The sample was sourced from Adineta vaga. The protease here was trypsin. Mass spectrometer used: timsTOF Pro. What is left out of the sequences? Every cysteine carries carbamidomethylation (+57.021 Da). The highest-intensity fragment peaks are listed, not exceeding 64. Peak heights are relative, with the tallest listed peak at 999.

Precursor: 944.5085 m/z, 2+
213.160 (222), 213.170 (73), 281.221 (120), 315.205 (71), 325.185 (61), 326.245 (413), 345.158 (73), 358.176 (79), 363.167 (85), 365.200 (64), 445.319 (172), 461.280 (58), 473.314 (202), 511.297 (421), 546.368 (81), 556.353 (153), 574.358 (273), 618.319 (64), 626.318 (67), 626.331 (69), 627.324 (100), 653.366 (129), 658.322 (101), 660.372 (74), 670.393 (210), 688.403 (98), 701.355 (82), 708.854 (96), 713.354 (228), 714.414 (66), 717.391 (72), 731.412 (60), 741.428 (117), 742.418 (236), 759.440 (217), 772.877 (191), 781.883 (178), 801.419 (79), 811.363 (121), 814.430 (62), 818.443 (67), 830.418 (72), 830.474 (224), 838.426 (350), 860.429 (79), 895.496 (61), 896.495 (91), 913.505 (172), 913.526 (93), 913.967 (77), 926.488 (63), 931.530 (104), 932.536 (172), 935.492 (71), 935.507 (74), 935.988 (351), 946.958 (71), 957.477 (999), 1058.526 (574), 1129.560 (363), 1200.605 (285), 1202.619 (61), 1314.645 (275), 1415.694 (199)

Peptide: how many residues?
The peptide has 17 residues.

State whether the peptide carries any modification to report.
No, none.

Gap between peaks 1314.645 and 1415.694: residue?
The gap equals 101.049 and corresponds to threonine (T), which has a residue mass of 101.048.

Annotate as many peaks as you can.
y6 at 713.354 | y7 at 860.429 | y8 at 957.477 | y9 at 1058.526 | y10 at 1129.560 | y11 at 1200.605 | y12 at 1314.645 | y13 at 1415.694 | y14++ at 781.883 | y15++ at 838.426 | b2 at 213.160 | b3 at 326.245 | b4 at 473.314 | b5 at 574.358 | b6 at 688.403 | b7 at 759.440 | b8 at 830.474 | b9 at 931.530 | y14-H2O++ at 772.877 | b5-H2O at 556.353 | b6-H2O at 670.393 | b7-H2O at 741.428 | b7-NH3 at 742.418 | b9-H2O at 913.505 | a4 at 445.319 | a5 at 546.368 | p-H2O++ at 935.492 | p-NH3++ at 935.988 | internal FTN-H2O at 345.158 | internal FTN at 363.167

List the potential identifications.
VLLFTNAATPFNDHSLK
Confidence: high, 99%

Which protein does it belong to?
VWFA domain-containing protein (OKA104_LOCUS2272, A0A818HXA0, Adineta steineri), residues 130 to 146; it is shared, with other genes numbering 6.

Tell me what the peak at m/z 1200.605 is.
m/z: 1200.605 | Ion: y11 | Description: the last 11 residues (AATPFNDHSLK), charge 1+